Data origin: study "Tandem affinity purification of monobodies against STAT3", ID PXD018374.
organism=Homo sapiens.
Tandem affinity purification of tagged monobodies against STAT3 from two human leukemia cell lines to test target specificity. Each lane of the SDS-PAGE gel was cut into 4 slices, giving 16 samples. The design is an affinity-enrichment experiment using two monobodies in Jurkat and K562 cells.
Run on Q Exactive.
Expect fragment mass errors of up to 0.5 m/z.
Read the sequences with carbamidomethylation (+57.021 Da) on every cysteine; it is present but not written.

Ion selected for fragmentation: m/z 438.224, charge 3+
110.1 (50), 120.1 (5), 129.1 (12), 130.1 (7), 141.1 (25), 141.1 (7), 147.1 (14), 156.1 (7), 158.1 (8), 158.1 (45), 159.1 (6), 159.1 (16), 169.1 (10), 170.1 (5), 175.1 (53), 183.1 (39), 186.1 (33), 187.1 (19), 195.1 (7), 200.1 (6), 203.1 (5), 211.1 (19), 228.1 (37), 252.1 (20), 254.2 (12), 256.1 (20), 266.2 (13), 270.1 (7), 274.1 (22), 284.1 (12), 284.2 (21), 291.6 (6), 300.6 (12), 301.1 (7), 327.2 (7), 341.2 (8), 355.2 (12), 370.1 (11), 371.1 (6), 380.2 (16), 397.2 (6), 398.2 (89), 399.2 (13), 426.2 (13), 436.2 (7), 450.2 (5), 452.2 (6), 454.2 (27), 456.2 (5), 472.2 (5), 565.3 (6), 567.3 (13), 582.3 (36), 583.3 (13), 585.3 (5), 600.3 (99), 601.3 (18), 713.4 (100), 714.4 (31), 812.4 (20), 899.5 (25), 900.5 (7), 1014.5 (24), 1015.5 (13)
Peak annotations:
- y1+, 147.1
- y2+, 284.2
- b2+, 186.1
- b4++, 200.1
- b6++, 301.1
- y1-H2O+, 129.1
- y2-H2O+, 266.2
- y4-H2O+, 450.2
- b2-NH3+, 169.1
- a2+, 158.1
- Imm-H, 110.1
Proposed peptides:
1. GQRGDSRSPSHK selected as M+1 85%
2. AFPLQRMLT[+79.9663]R 10%
Modified residues: none
Elemental formula: C51H86N22O19
Theoretical neutral mass: 1310.6440 Da
Explained intensity: 18%
Neutral mass: 1311.650 Da (M+1 peak)
Order not shown by the fragments: G1-Q2, R3-G4, D5-S6, R7-S10